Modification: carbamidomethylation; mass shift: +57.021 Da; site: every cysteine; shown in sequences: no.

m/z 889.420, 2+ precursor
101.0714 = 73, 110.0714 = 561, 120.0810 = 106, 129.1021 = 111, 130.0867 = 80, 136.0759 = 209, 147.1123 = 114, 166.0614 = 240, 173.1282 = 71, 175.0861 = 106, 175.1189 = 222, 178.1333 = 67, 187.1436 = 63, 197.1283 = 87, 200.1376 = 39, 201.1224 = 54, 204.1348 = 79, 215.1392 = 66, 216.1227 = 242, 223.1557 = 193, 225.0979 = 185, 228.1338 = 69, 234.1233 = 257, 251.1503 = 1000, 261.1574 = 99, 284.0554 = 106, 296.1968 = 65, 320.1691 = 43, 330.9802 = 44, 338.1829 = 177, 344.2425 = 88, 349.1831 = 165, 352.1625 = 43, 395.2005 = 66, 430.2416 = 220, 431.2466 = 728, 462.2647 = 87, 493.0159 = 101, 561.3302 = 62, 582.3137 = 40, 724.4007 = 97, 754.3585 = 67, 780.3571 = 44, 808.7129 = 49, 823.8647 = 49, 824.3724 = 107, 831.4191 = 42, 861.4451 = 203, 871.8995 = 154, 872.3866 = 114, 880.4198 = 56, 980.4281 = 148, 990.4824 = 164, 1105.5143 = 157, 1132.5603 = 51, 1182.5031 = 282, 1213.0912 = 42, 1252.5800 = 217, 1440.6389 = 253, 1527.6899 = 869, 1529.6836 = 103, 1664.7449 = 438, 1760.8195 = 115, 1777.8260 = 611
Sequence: LHSGMFDEHYVLSSR - 0.99
Modifications: none; Chemical formula: C78H116N22O24S; Calculated mass: 1776.8254 Da; Explained intensity: 59%; Backbone bonds with an ion: 13 of 14; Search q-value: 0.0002; Protein's organism: Danio rerio; Observed mass: 1776.825 Da; Order not fixed by the main ion series: none
Assignments:
110.0714	imm. H
120.0810	imm. F
136.0759	imm. Y
173.1282	LS-CO internal
175.1189	y1
201.1224	LS internal
223.1557	a2
225.0979	HS internal
251.1503	b2
320.1691	b3-H2O
338.1829	b3
349.1831	y3
395.2005	b4
462.2647	y4
561.3302	y5
724.4007	y6
823.8647	y14-H2O^2
824.3724	y14-NH3^2
861.4451	y7
880.4198	parent-H2O^2
990.4824	y8
1105.5143	y9
1252.5800	y10
1440.6389	y12
1527.6899	y13
1664.7449	y14
1777.8260	parent

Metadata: The analysed material came from Danio rerio. The study tests how loss of Opa1, the gene behind autosomal optic atrophy, affects mitochondrial proteins in vivo, using zebrafish opa1 crispant larvae. Heads of opa1 crispant and buffer-injected control larvae at about 123 hours post fertilisation were compared by label-free proteomics. For digestion, trypsin was used. Recorded on Q Exactive. The peak lists were processed by MaxQuant, which moves fragments of known charge to their 1+ m/z.